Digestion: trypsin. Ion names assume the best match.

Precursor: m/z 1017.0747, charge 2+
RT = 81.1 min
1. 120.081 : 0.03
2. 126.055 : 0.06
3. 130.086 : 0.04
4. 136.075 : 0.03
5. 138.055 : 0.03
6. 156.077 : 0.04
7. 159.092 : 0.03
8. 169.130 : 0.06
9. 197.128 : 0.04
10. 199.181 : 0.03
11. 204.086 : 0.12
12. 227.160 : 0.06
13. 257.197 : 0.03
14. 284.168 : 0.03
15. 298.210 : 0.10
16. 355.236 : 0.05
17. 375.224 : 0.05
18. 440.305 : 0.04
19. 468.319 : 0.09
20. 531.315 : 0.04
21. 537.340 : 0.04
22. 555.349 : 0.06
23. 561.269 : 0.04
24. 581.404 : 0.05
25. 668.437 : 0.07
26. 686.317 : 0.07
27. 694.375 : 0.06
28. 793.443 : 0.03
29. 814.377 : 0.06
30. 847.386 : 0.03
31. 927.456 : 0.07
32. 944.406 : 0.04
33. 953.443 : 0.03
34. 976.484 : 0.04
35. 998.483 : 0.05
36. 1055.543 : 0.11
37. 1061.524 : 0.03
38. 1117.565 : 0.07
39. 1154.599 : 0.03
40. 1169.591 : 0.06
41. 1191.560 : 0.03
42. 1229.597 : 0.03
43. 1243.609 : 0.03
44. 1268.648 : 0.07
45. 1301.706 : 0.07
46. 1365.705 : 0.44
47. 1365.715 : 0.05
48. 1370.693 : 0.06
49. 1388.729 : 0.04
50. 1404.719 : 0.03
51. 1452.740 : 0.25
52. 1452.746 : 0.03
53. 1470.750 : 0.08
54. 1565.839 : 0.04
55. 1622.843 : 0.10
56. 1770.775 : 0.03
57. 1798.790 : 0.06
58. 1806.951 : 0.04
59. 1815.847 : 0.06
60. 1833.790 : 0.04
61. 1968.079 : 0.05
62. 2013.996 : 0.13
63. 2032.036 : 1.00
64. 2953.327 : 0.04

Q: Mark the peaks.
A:
- 686.317: y6
- 814.377: y7 +Q
- 927.456: y8 +I
- 1169.591: y10 +EI
- 1268.648: y11 +V
- 1365.705: y12 +P
- 1452.740: y13 +S
- 1565.839: y14 +L
- 1622.843: y15 +G
- 1806.951: y17 +AL
- 298.210: b3 +LIA
- 468.319: b5 +LG
- 581.404: b6 +L
- 668.437: b7 +S
- 130.086: y1-NH3
- 1301.706: y12-CH4SO
- 199.181: a2
- 355.236: int. IIQ
- 136.075: imm Y

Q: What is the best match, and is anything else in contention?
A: LIALGLSPVEIIQGYTM[Oxidation]AK
Estimated confidence: 99%